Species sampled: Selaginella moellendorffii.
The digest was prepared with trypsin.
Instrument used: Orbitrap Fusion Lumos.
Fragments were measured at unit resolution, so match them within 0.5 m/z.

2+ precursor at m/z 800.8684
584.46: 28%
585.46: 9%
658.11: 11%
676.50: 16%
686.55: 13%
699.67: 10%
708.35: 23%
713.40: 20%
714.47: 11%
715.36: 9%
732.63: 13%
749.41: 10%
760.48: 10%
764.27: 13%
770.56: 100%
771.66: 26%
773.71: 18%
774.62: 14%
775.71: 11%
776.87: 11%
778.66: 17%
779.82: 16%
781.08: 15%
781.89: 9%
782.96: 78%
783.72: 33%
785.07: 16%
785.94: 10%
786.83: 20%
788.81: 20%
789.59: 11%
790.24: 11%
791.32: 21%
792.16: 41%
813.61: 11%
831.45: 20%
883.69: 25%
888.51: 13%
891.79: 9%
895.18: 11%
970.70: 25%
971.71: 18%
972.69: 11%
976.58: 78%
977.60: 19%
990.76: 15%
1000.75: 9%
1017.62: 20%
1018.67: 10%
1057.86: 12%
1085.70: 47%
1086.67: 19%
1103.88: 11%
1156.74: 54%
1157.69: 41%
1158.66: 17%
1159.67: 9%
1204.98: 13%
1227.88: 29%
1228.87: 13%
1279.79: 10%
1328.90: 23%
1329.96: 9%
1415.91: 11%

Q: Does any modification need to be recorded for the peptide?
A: The answer is no.

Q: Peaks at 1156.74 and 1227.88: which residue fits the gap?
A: The residue matching the gap of 71.14 is alanine (A), residue mass 71.04.

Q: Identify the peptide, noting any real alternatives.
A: NASTAADSLGEDFFR
ID confidence: 99%

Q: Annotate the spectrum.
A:
y_6: 770.56
y_10: 1156.74
y_9: 1085.70
y_10 isotope: 1157.69
precursor-18^2: 792.16
y_11: 1227.88
y_4: 584.46
y_6 isotope: 771.66
y_7: 883.69
y_8: 970.70
y_12: 1328.90
b_11: 1017.62
y_5: 713.40
y_9 isotope: 1086.67
y_8 isotope: 971.71
b_10: 888.51
y_11 isotope: 1228.87
y_5 isotope: 714.47
y_13: 1415.91
b_9-18: 813.61
b_11 isotope: 1018.67
b_13: 1279.79
y_12 isotope: 1329.96
y_4 isotope: 585.46

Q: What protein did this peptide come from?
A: CBS domain-containing protein (SELMODRAFT_139940, D8QN43), residues 175 to 189.